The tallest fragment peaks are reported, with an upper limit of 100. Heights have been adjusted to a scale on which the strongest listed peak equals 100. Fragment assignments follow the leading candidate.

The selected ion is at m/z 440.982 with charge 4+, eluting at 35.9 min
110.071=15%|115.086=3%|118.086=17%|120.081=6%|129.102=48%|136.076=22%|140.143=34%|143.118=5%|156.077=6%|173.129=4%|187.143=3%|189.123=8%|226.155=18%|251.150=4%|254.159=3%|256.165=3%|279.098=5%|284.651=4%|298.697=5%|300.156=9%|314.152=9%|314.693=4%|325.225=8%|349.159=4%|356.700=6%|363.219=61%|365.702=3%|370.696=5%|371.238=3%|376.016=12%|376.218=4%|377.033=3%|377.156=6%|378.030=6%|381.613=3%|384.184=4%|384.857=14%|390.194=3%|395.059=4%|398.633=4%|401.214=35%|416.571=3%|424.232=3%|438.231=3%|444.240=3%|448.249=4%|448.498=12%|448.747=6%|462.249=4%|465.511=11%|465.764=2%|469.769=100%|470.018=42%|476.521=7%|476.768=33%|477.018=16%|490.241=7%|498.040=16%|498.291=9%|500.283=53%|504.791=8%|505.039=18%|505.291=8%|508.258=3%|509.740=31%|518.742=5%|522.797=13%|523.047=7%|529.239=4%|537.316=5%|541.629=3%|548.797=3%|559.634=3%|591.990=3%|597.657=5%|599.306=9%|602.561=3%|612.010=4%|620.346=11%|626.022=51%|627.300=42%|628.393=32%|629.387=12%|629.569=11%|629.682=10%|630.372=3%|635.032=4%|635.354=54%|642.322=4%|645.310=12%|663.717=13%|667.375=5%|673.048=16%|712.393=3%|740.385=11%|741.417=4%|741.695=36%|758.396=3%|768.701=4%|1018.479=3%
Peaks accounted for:
| m/z | ion |
|---|---|
| 401.214 | y_3 +PRE |
| 500.283 | y_4 +V |
| 314.693 | y_5(2+) +K |
| 363.219 | y_6(2+) +P |
| 645.310 | b_6 |
| 758.396 | b_7 +I |
| 518.742 | b_9(2+) +YD |
| 384.184 | y_3-NH3 |
| 377.156 | b_4-H2O |
| 490.241 | b_5-H2O |
| 627.300 | b_6-H2O |
| 314.152 | b_6-H2O(2+) |
| 740.385 | b_7-H2O |
| 370.696 | b_7-H2O(2+) |
| 1018.479 | b_9-H2O |
| 509.740 | b_9-H2O(2+) |
| 325.225 | int(PKV) |
| 529.239 | int(HIYD) |
| 110.071 | Imm-H |
| 136.076 | Imm-Y |
Match: EGAHLHIYDPKVPRE
Est. probability: 0.99
Close rivals: none
PTMs: none; Formula: C79H121N23O23; Theoretical neutral mass: 1759.9006 Da; Backbone bonds with an ion: 6 of 14; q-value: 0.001; Protein match: UDP-glucose 6-dehydrogenase (UGDH, O60701); Observed mass: 1759.899 Da

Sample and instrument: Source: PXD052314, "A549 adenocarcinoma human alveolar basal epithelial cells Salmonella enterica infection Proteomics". Organisms in this study: Escherichia coli and Homo sapiens. Sample conditions: strain: A549; material: cells. Undigested sample; no protease applied. For these measurements the instrument was Orbitrap Exploris 480 and fragmentation was done by HCD.